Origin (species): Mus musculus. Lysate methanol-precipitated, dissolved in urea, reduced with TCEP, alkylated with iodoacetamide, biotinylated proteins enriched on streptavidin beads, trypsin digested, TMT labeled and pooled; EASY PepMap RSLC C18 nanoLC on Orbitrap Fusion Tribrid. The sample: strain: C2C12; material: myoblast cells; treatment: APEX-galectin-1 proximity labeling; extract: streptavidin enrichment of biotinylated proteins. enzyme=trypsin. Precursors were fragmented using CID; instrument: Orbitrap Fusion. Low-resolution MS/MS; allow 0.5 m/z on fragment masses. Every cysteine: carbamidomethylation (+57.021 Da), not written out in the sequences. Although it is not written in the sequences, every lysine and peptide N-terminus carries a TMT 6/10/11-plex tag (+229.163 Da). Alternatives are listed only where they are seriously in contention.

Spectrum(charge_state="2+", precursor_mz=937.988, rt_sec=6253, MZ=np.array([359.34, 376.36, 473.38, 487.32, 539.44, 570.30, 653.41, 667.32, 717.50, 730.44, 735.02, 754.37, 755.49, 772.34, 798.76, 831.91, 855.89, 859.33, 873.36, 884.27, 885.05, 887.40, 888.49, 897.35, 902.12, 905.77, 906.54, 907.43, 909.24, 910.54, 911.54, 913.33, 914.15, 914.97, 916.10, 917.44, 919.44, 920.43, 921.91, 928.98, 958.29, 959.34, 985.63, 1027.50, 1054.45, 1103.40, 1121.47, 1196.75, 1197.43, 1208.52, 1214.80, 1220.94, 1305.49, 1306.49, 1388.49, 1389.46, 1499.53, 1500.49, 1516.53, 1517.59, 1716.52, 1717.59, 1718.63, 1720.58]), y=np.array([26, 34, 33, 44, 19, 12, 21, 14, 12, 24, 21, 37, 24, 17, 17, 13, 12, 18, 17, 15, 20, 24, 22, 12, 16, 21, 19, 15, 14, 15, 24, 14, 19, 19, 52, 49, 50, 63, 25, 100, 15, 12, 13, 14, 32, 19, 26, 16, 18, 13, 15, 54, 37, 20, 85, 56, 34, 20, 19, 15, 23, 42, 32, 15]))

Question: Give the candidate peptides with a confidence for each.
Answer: EQPSTWYSQYK
Probability correct: 0.99
Alternatives: none

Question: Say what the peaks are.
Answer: 928.98 = p-18(2+) | 1388.49 = y(9) | 1389.46 = y(9)+i | 917.44 = y(5) | 487.32 = b(2) | 754.37 = y(4) | 1499.53 = b(10) | 376.36 = y(1) | 1121.47 = b(7) | 359.34 = b(1) or y(1)-17 | 653.41 = b(4)-18 | 1500.49 = b(10)+i | 1103.40 = y(6) or b(7)-18 | 539.44 = y(2) | 1516.53 = y(10) | 772.34 = b(5) | 958.29 = b(6) | 1517.59 = y(10)+i | 667.32 = y(3) | 1208.52 = b(8)

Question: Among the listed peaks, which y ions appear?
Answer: y1, y2, y3, y4, y5, y9 and y10.

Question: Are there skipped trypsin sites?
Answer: No, none.

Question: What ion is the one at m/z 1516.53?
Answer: m/z 1516.53 represents y(10), namely the last 10 residues (QPSTWYSQYK), charge 1+.

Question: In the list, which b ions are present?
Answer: b2, b5, b6, b7, b8 and b10.